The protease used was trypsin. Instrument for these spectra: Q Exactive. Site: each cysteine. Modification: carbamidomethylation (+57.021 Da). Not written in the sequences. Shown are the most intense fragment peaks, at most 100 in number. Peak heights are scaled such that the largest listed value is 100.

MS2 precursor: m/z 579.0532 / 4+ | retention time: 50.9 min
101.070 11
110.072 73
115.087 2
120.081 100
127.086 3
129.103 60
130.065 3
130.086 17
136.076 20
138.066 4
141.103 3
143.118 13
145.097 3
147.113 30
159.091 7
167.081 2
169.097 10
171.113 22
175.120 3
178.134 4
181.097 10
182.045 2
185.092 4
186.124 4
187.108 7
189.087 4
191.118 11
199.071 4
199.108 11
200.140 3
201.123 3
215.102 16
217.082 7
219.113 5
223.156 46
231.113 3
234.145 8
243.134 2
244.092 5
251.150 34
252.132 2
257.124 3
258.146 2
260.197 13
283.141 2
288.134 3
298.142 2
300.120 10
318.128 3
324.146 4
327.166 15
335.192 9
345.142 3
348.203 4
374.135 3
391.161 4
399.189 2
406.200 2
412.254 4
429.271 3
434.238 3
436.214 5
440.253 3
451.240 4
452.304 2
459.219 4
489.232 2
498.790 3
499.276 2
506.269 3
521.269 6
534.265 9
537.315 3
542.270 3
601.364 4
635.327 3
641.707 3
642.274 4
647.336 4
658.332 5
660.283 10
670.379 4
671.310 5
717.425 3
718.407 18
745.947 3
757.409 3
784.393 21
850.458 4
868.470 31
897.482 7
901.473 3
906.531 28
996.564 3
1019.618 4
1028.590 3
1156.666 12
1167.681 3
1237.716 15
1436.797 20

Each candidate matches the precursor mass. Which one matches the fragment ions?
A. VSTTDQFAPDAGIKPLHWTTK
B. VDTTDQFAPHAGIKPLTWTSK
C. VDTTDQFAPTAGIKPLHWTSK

VDTTDQFAPTAGIKPLHWTSK (C).

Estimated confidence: 99%
What each peak is:
101.070	Q immonium
110.072	H immonium
120.081	F immonium
129.103	y1-18
130.086	y1-17
147.113	y1
159.091	W immonium
187.108	a2
215.102	b2
234.145	y2
252.132	y4-18^2+
298.142	b3-18
300.120	internal DTT-18
318.128	internal DTT
327.166	internal PTAG
335.192	y3
345.142	internal TDQ
348.203	internal PLH
391.161	internal DQF
399.189	b4-18
440.253	internal PTAGI
498.790	y8^2+
521.269	y4
635.327	internal PLHWT
642.274	b6-18
658.332	y5
660.283	b6
718.407	y13^2+
850.458	y7-18
868.470	y7
996.564	y8
1237.716	y11
Looks chimeric with: HLGAYELLLK (2+, m/z 578.84): b2 251.150, y2 260.197, b5 542.270, b8 897.482, y8 906.531, y9 1019.618